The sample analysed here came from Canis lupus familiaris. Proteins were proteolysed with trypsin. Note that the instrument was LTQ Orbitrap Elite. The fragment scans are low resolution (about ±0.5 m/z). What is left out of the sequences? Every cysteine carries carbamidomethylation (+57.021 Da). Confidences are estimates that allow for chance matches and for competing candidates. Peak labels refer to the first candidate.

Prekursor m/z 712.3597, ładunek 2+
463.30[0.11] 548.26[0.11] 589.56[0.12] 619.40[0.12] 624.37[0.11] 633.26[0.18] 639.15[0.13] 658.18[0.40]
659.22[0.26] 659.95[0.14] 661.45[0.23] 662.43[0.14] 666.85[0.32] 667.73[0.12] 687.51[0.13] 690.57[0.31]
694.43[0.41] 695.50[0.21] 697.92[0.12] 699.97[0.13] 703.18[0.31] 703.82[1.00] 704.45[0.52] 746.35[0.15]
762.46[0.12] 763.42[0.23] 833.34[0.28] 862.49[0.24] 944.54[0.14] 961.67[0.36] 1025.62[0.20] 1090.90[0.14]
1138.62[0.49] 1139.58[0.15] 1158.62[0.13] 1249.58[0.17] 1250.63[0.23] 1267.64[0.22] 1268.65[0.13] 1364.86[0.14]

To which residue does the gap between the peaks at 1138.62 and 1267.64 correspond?
Gap of 129.02 observed, consistent with residue mass 129.04 for glutamate (E).

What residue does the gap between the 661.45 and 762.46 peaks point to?
Observed 101.01, residue mass 101.05, matched to threonine (T).

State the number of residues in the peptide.
It contains 12 residues.

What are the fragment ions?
[(463.30, "y4"), (763.42, "y7"), (862.49, "y8"), (1025.62, "y9"), (1138.62, "y10"), (1267.64, "y11"), (661.45, "b5"), (762.46, "b6"), (961.67, "b8"), (1249.58, "b11"), (746.35, "y7-17"), (1250.63, "y11-17"), (944.54, "b8-17"), (703.82, "precursor-18^2"), (1139.58, "y10+i"), (1268.65, "y11+i")]

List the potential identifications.
RELYVTAQGACR
ID confidence: near certain

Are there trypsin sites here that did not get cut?
Missed cleavage count: 1; located after R1.

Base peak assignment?
Ion precursor-18^2 is the peak at m/z 703.82: the whole peptide after loss of water.

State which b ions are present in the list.
b5, b6, b8 and b11.

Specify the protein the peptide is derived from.
Agrin (AGRN, A0A8C0Q319), residues 742 to 753 (other genes whose proteins hold it: 3).